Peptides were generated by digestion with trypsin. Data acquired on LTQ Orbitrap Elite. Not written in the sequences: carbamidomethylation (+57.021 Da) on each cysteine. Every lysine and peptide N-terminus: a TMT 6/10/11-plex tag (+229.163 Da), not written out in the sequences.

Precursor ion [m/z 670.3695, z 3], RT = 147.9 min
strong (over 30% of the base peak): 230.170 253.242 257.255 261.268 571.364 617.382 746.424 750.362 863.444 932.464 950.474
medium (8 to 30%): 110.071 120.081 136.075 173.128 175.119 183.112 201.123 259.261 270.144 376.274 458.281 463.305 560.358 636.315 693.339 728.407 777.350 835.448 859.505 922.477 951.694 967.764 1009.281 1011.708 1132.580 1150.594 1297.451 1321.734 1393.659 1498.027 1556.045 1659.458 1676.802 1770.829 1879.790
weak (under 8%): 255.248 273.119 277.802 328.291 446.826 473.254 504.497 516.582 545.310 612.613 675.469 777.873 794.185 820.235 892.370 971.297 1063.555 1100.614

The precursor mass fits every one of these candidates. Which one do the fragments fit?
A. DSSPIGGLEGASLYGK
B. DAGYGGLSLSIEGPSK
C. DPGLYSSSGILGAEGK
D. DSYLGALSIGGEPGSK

B - DAGYGGLSLSIEGPSK. Matches among the b and y ions: 1 for A, 14 for B, 1 for C and 4 for D.

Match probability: 99%
Fragment annotation: Y immonium = 136.075; whole tag = 230.170; y1 = 376.274; y2 = 463.305; b3 = 473.254; y3 = 560.358; y4 = 617.382; b4 = 636.315; b5 = 693.339; y5-H2O = 728.407; y5 = 746.424; b6 = 750.362; a7 = 835.448; y6 = 859.505; b7 = 863.444; a8 = 922.477; b8-H2O = 932.464; b8 = 950.474; b9 = 1063.555; b10-H2O = 1132.580; b10 = 1150.594